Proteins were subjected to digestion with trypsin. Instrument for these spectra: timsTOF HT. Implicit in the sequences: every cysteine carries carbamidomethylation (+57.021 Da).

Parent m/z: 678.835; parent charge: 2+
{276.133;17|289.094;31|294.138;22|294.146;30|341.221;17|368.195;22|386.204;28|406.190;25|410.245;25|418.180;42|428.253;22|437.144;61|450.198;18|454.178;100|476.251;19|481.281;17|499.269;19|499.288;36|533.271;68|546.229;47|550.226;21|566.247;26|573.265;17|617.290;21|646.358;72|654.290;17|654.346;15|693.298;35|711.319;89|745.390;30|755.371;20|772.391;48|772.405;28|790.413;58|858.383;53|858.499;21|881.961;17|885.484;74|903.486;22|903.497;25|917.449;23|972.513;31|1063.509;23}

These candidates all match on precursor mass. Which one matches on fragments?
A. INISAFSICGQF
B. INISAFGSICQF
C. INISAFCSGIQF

B, INISAFGSICQF. Count of matched b and y ions: 8 for A, 11 for B and 8 for C.

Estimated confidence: 0.99
Peak assignments: 294.15 y2+; 454.18 y3+; 654.29 y5+; 711.32 y6+; 858.38 y7+; 341.22 b3+; 428.25 b4+; 499.29 b5+; 646.36 b6+; 790.41 b8+; 903.50 b9+; 276.13 y2-H2O+; 437.14 y3-NH3+; 693.30 y6-H2O+; 410.25 b4-H2O+; 481.28 b5-H2O+; 772.41 b8-H2O+; 885.48 b9-H2O+; 386.20 internal NISA; 418.18 internal GSIC